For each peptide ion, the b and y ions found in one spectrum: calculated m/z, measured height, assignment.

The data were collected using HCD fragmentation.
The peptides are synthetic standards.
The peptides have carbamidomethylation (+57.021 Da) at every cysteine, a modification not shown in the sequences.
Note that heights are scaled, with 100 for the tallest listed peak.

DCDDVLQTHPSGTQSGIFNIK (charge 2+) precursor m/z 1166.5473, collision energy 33
[147.113,13] = y1+
[260.197,16] = y2+
[276.065,22] = b2+
[374.240,25] = y3+
[391.092,14] = b3+
[506.119,57] = b4+
[521.308,37] = y4+
[605.187,45] = b5+
[691.414,12] = y6+
[693.362,4] = y13++
[718.271,20] = b6+
[778.446,16] = y7+
[807.915,4] = y15++
[846.330,4] = b7+
[849.855,4] = b16++
[864.457,16] = y16++
[913.992,13] = y17++
[947.378,15] = b8+
[971.505,9] = y18++
[1064.573,7] = y10+
[1084.436,25] = b9+
[1093.495,3] = b20++
[1109.034,10] = y20++
[1151.605,14] = y11+
[1248.658,100] = y12+
[1385.717,17] = y13+
[1486.765,11] = y14+

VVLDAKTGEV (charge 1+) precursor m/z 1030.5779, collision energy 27
[199.144,29] = b2+
[312.228,7] = b3+
[405.198,5] = y4+
[427.255,36] = b4+
[498.292,63] = b5+
[533.293,64] = y5+
[604.330,63] = y6+
[626.387,40] = b6+
[719.357,28] = y7+
[727.435,100] = b7+
[784.456,28] = b8+
[832.441,29] = y8+
[913.499,82] = b9+
[931.509,11] = y9+

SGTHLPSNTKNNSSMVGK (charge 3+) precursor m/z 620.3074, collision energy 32
[145.061,3] = b2+
[147.113,19] = y1+
[204.134,82] = y2+
[246.108,4] = b3+
[303.203,31] = y3+
[383.167,63] = b4+
[434.243,7] = y4+
[448.217,4] = b9++
[482.748,8] = y9++
[496.251,100] = b5+
[512.265,2] = b10++
[521.275,11] = y5+
[533.271,6] = y10++
[569.286,6] = b11++
[590.293,6] = y11++
[593.304,5] = b6+
[608.307,18] = y6+
[626.307,5] = b12++
[633.809,8] = y12++
[669.823,3] = b13++
[680.336,6] = b7+
[682.335,94] = y13++
[713.339,5] = b14++
[722.350,23] = y7+
[738.877,27] = y14++
[778.860,5] = b15++
[794.379,15] = b8+
[807.407,6] = y15++
[828.394,2] = b16++
[836.393,69] = y8+
[895.427,14] = b9+
[964.488,10] = y9+
[1023.522,3] = b10+
[1065.536,4] = y10+
[1179.579,2] = y11+
[1266.611,2] = y12+
[1363.663,5] = y13+

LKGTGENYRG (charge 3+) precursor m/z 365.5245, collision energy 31
[198.106,1] = y3++
[232.140,26] = y2+
[242.186,9] = b2+
[293.663,2] = b6++
[299.208,2] = b3+
[348.159,1] = y6++
[395.204,81] = y3+
[400.255,2] = b4+
[457.277,11] = b5+
[491.241,14] = y9++
[509.247,100] = y4+
[586.320,6] = b6+
[638.289,7] = y5+
[695.311,9] = y6+
[700.362,1] = b7+
[796.358,3] = y7+
[853.380,9] = y8+